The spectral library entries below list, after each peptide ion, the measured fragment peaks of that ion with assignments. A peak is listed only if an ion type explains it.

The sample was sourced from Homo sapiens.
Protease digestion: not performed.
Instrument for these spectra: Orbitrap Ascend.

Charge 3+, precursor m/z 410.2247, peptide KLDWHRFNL
110.071 = 14.65 = imm H
120.081 = 100.00 = imm F
159.092 = 67.46 = imm W
229.119 = 15.22 = y_2-NH3
340.188 = 22.87 = b_3-NH3
428.218 = 19.68 = y_6-NH3²⁺
485.239 = 14.97 = y_7-H2O²⁺
494.245 = 22.99 = y_7²⁺
549.314 = 23.58 = y_4
686.375 = 77.37 = y_5
872.454 = 45.86 = y_6
969.472 = 15.06 = y_7-H2O
970.464 = 74.37 = y_7-NH3
987.477 = 12.72 = y_7
1080.539 = 31.26 = b_8-NH3
1100.563 = 70.12 = y_8
Assignment confidence: almost certain, 99%